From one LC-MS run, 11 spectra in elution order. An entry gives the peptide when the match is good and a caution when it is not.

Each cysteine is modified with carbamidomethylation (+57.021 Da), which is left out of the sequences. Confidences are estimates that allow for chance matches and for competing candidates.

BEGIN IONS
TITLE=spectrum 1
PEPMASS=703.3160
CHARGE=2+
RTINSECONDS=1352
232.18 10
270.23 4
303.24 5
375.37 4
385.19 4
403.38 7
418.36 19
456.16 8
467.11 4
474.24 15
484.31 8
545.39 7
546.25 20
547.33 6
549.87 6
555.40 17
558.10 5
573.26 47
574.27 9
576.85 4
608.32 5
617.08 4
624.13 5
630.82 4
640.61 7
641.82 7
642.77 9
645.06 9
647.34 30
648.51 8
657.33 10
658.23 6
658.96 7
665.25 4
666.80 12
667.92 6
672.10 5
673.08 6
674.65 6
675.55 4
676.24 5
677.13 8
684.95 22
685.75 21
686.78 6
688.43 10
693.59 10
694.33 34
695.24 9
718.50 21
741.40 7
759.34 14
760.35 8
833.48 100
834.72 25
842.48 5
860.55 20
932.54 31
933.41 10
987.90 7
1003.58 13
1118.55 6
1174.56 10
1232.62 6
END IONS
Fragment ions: [(232.18, "y2"), (303.24, "y3"), (418.36, "y4"), (546.25, "y5"), (647.34, "y6"), (718.50, "y7"), (833.48, "y8"), (932.54, "y9"), (1003.58, "y10"), (1118.55, "y11"), (403.38, "b4"), (474.24, "b5"), (573.26, "b6"), (688.43, "b7"), (759.34, "b8"), (860.55, "b9"), (1174.56, "b12"), (270.23, "b3-H2O"), (385.19, "b4-H2O"), (456.16, "b5-H2O"), (555.40, "b6-H2O"), (741.40, "b8-H2O"), (842.48, "b9-H2O"), (375.37, "a4"), (545.39, "a6"), (694.33, "prec-H2O^2+"), (547.33, "y5 13C"), (574.27, "b6 13C"), (648.51, "y6 13C"), (760.35, "b8 13C"), (933.41, "y9 13C")]
Sequences that fit:
1. DTAN[Deamidated]AVDATQDAGR (98%)
PTMs: deamidation on N4
Formula: C54H88N18O26
Mass error: +4.1 ppm
Stretches of unproven order: D1-A3, G13-R14

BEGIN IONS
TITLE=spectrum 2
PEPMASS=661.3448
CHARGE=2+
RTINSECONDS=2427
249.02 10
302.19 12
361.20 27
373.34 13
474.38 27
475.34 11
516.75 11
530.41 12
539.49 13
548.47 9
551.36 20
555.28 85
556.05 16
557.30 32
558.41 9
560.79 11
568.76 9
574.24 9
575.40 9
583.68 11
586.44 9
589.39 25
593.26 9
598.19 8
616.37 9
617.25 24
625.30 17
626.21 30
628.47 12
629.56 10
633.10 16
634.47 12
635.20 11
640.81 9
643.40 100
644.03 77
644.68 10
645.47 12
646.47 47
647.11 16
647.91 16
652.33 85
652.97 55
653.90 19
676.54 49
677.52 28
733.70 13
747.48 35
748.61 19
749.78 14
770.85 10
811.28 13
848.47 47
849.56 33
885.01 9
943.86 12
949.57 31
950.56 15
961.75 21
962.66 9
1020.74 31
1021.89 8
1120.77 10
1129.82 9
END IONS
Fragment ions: [(361.20, "y3"), (589.39, "y5"), (676.54, "y6"), (747.48, "y7"), (949.57, "y9"), (1020.74, "y10"), (626.21, "y12^2+"), (302.19, "b3"), (373.34, "b4"), (575.40, "b6"), (646.47, "b7"), (557.30, "b6-H2O"), (628.47, "b7-H2O"), (474.38, "y4 or b5"), (848.47, "y8 or b9"), (652.33, "prec-H2O^2+"), (558.41, "b6-H2O 13C"), (677.52, "y6 13C"), (748.61, "y7 13C"), (950.56, "y9 13C"), (1021.89, "y10 13C")]
Sequences that fit:
1. AMVATTASDISVR (99%)
PTMs: none
Formula: C54H96N16O20S
Mass error: +3.2 ppm
Specificity: one end was not made by the enzyme
Stretches of unproven order: M2-V3, D9-I10, S11-R13

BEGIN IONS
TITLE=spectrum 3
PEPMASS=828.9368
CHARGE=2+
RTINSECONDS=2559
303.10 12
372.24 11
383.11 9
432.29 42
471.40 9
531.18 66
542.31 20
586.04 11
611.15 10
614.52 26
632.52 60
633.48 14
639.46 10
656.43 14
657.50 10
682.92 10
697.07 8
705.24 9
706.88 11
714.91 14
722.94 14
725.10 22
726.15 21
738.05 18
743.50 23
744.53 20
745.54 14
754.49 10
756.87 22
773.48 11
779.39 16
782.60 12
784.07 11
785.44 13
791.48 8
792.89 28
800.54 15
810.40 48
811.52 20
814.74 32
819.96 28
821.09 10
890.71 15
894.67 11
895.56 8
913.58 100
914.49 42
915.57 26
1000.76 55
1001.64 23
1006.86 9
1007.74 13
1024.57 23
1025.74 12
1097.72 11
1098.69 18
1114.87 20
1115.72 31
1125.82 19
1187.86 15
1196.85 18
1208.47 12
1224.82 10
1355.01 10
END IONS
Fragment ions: [(303.10, "y2"), (432.29, "y3"), (531.18, "y4"), (632.52, "y5"), (913.58, "y8"), (1000.76, "y9"), (1114.87, "y10"), (471.40, "b4"), (542.31, "b5"), (656.43, "b6"), (743.50, "b7"), (1024.57, "b10"), (1125.82, "b11"), (1224.82, "b12"), (614.52, "y5-H2O"), (639.46, "b6-NH3"), (1097.72, "y10-NH3 or a11"), (633.48, "y5 13C"), (914.49, "y8 13C"), (1001.64, "y9 13C"), (1025.74, "b10 13C")]
Sequences that fit:
1. VLEEANSPALTVEQR with an M+1 precursor (99%)
PTMs: none
Formula: C70H118N20O26
Stretches of unproven order: V1-E4, P8-L10, Q14-R15

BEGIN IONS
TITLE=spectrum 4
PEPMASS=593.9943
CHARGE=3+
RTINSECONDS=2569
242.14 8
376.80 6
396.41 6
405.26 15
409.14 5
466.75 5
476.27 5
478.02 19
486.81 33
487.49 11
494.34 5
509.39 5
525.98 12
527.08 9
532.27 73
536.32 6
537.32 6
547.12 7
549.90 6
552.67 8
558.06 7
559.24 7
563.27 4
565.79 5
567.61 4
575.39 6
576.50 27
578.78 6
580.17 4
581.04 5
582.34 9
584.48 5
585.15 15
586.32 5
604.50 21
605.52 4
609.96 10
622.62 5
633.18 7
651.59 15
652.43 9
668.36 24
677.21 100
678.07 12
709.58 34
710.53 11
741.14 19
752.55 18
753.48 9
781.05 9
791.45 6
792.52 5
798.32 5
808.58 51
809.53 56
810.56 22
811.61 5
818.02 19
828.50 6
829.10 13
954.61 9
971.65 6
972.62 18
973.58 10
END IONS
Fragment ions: [(651.59, "y6"), (752.55, "y7"), (376.80, "y7^2+"), (809.53, "y8"), (972.62, "y9"), (536.32, "y10^2+"), (677.21, "y13^2+"), (741.14, "y14^2+"), (532.27, "y15^3+"), (709.58, "b7"), (808.58, "b8"), (971.65, "b9"), (622.62, "b13^2+"), (576.50, "y5-H2O"), (585.15, "b12-H2O^2+"), (954.61, "y9-H2O or b9-NH3"), (710.53, "b7 13C"), (753.48, "y7 13C"), (810.56, "y8 13C"), (973.58, "y9 13C")]
Sequences that fit:
1. ADIKPALVYGTGGKFDK (99%)
PTMs: none
Formula: C82H130N20O24
Mass error: +2.5 ppm
Specificity: one end was not made by the enzyme
Stretches of unproven order: A1-D2, P5-L7, K14-K17

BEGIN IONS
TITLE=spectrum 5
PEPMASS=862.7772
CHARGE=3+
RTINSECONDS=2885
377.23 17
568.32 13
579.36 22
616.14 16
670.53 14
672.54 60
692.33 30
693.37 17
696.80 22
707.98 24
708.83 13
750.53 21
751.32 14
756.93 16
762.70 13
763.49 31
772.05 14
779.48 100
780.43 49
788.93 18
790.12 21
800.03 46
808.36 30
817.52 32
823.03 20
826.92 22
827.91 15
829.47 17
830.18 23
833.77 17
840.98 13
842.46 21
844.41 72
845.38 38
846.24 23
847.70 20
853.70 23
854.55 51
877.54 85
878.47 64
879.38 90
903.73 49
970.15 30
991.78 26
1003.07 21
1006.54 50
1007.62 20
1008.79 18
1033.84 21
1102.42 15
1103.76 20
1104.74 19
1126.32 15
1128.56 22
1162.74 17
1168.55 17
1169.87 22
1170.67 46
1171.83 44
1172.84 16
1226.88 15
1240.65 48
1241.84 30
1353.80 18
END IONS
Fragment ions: [(377.23, "y3"), (579.36, "y5"), (692.33, "y6"), (779.48, "y7"), (878.47, "y8"), (1006.54, "y9"), (1240.65, "y11"), (1353.80, "y12"), (877.54, "b9"), (1102.42, "b11"), (616.14, "b12^2+"), (672.54, "b13^2+"), (707.98, "b14^2+"), (853.70, "b16^2+"), (1003.07, "b19^2+"), (844.41, "b16-H2O^2+"), (693.37, "y6 13C"), (780.43, "y7 13C"), (1007.62, "y9 13C"), (1241.84, "y11 13C")]
Sequences that fit:
1. VYAGGAKDDPQKLAYQVSLSDTTR with an M+3 precursor (65%)
2. VYAGGAKDDPQ[Deamidated]KLAYQVSLSDTTR with an M+2 precursor (25%)
3. VYAGGAKDDPQKLAYQ[Deamidated]VSLSDTTR with an M+2 precursor (5%)
Deamidation and a 13C precursor both add about 1 Da.

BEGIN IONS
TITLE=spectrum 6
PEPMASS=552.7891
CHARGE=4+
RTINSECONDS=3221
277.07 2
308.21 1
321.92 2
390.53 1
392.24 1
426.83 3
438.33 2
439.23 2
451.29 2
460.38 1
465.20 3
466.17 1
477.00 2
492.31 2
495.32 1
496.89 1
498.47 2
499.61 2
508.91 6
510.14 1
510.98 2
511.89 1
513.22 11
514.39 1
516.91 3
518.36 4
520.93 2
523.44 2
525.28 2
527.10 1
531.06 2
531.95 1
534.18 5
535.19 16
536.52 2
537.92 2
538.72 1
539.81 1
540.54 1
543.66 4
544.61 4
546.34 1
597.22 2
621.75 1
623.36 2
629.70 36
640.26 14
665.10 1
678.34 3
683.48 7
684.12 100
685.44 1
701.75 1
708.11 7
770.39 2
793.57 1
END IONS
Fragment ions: [(534.18, "y11^2+"), (640.26, "y13^2+"), (629.70, "y18^3+"), (684.12, "y19^3+"), (321.92, "b3"), (465.20, "b8^2+")]
Sequences that fit:
1. SAYPLHFIPNASETGIAGHPK with an M+1 precursor (98%)
PTMs: none
Formula: C101H151N27O29
Stretches of unproven order: S1-A2, P4-I8, P9-N10, A11-K21

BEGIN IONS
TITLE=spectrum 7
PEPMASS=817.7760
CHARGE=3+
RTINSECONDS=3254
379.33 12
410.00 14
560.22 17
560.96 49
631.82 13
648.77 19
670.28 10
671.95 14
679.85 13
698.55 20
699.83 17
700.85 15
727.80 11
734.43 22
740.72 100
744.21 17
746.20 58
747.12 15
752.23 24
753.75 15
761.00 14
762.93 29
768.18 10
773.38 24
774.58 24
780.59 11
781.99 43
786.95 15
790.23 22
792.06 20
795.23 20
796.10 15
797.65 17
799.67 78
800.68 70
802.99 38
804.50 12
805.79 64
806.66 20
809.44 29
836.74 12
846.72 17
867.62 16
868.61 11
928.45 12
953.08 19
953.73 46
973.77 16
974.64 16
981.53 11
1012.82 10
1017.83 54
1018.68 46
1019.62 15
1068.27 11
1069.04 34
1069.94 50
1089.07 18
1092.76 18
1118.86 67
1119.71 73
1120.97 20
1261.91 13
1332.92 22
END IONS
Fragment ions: [(1119.71, "y9"), (631.82, "y11^2+"), (752.23, "y13^2+"), (953.08, "y17^2+"), (1017.83, "y18^2+"), (1068.27, "y19^2+"), (1118.86, "y20^2+"), (746.20, "y6 or y20^3+")]
Sequences that fit:
1. LTTTETAETLKAAPEFKTLEQK with an M+1 precursor (85%)
PTMs: none
Formula: C108H180N26O38
Stretches of unproven order: L1-T2, T6-T9, L10-K11, P14-K22

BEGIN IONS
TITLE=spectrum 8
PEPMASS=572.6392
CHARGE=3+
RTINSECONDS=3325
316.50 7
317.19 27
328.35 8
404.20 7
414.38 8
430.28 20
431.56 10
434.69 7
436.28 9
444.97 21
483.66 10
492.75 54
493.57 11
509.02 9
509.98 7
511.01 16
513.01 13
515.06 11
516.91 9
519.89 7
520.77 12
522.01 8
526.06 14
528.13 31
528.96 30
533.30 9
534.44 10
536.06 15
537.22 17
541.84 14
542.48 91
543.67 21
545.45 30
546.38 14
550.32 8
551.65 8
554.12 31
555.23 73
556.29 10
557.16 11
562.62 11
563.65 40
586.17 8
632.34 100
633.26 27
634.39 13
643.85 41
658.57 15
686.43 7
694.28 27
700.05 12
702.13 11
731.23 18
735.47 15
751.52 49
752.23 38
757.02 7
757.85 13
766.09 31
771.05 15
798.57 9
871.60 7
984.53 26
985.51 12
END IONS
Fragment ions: [(317.19, "y3"), (430.28, "y4"), (545.45, "y5"), (632.34, "y6"), (702.13, "y13^2+"), (766.09, "y14^2+"), (798.57, "b7"), (984.53, "b9"), (492.75, "b9^2+"), (542.48, "b10^2+"), (700.05, "b13^2+"), (735.47, "b14^2+"), (771.05, "b15^2+"), (757.02, "y14-H2O^2+"), (533.30, "b10-H2O^2+"), (546.38, "y5 13C"), (633.26, "y6 13C"), (985.51, "b9 13C")]
Sequences that fit:
1. IAQDKLEDAVSDIAAR with an M+1 precursor (99%)
PTMs: none
Formula: C72H123N21O27
Stretches of unproven order: I1-A2, D4-E7, D8-A9

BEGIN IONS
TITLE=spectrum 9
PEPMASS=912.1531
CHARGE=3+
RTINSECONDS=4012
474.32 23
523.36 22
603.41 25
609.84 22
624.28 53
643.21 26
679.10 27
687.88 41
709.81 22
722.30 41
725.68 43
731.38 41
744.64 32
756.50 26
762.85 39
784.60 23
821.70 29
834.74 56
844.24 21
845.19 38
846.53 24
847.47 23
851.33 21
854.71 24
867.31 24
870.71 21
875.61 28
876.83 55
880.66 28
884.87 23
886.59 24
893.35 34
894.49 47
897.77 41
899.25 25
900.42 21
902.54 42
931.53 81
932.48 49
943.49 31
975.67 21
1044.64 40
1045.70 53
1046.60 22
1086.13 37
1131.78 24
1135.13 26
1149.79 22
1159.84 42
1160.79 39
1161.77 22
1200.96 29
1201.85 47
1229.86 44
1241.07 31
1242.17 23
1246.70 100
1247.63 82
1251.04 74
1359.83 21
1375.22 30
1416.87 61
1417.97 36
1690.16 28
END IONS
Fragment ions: [(731.38, "y6"), (931.53, "y8"), (1044.64, "y9"), (1159.84, "y10"), (1246.70, "y11"), (1359.83, "y12"), (1416.87, "y13"), (1086.13, "y21^2+"), (762.85, "y22^3+"), (1200.96, "y23^2+"), (975.67, "b9"), (687.88, "b14^2+"), (679.10, "b14-H2O^2+"), (744.64, "y14^2+ or b15^2+"), (932.48, "y8 13C"), (1160.79, "y10 13C"), (1247.63, "y11 13C"), (1417.97, "y13 13C")]
Sequences that fit:
1. AYVDNGNKLAAEAGLSDLSLEEVVKK with an M+1 precursor (98%)
PTMs: none
Formula: C119H197N31O42
Stretches of unproven order: A1-V3, G6-L9, A10-A13, S19-L20, E21-K26

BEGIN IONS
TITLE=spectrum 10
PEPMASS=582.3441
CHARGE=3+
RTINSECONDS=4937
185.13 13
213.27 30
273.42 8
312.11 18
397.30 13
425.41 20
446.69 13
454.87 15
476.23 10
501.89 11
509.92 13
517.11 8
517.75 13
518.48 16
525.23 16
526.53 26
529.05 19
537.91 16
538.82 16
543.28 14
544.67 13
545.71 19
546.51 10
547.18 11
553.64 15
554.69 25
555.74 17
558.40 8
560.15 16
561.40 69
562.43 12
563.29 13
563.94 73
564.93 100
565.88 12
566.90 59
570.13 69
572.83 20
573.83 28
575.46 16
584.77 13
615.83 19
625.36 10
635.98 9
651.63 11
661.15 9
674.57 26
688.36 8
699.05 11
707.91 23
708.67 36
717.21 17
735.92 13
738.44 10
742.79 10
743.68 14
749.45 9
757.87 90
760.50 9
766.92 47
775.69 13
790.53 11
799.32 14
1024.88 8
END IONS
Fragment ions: [(561.40, "y5"), (674.57, "y6"), (717.21, "y14^2+"), (766.92, "y15^2+"), (213.27, "b2"), (425.41, "b4"), (635.98, "b13^2+"), (562.43, "y5 13C")]
Sequences that fit:
1. VLVIASIDGTTLSDVLK with an M+1 precursor (80%)

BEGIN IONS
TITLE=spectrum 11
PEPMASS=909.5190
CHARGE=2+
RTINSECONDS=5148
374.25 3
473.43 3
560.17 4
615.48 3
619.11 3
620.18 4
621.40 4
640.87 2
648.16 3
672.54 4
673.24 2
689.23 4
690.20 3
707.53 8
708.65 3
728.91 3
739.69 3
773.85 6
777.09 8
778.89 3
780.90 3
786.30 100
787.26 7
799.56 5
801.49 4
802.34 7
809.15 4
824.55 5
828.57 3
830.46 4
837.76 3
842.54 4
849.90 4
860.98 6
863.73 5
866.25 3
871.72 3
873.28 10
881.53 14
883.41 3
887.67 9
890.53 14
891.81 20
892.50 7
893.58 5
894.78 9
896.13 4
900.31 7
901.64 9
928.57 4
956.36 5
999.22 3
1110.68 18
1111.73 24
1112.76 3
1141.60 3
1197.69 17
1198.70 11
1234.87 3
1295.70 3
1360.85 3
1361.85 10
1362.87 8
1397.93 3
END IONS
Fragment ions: [(615.48, "y5"), (672.54, "y6"), (801.49, "y7"), (1110.68, "y10"), (1197.69, "y11"), (1360.85, "y12"), (707.53, "b6"), (883.41, "y8-NH3"), (786.30, "y14^2+ or b7-H2O"), (708.65, "b6 13C"), (1198.70, "y11 13C")]
Sequences that fit:
1. VFPIYSPLVEGVEIVR with an M+1 precursor (99%)
PTMs: none
Formula: C87H137N19O23
Stretches of unproven order: V1-I4, P7-V9, V12-R16

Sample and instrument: enzyme=trypsin. Mass spectrometer: LTQ Orbitrap Elite. Fragment tolerance: 0.5 m/z.